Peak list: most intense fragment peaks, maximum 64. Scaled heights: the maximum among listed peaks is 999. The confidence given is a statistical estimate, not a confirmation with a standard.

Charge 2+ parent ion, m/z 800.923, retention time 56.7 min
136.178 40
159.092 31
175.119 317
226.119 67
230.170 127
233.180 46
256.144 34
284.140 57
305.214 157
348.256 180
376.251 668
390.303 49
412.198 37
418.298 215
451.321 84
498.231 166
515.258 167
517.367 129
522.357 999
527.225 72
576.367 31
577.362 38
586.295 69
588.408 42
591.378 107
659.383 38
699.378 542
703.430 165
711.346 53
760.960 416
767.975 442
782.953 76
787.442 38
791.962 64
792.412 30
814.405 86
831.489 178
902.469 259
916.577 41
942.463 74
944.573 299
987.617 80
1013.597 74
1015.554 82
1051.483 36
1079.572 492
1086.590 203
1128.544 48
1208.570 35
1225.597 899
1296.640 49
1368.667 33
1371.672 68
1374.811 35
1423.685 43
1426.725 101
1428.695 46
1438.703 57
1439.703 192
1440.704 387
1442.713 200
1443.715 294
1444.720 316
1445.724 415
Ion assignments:
175.119 y1
515.258 y4
586.295 y5
699.378 y6
814.405 y7
942.463 y8
1128.544 y9
1225.597 y10
376.251 b1
659.383 b3
787.442 b4
902.469 b5
1015.554 b6
1086.590 b7
1426.725 b10
498.231 y4-NH3
1208.570 y10-NH3
348.256 a1
792.412 precursor-NH3++
412.198 int. PWQ
527.225 int. PWQD
711.346 int. PWQDLA
159.092 W immonium
305.214 tag ion
Ranked matches:
* (+304.21)-APWQDLAPQDR 99%
Elemental formula: C65[13C]7H110N18[15N]2O21 | Calculated mass: 1599.8330 Da | Explained intensity: 40% | Protein: Uncharacterized protein C15orf61 homolog (Q0VG49) | Species: Mus musculus | Neutral mass: 1599.831 Da | Order taken from the database: P8-D10

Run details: The sample analysed here came from Mus musculus. Recorded for this sample: extract: streptavidin-enriched biotinylated proteins; fraction: fraction 5. For digestion, trypsin was used. Spectra were acquired by HCD fragmentation.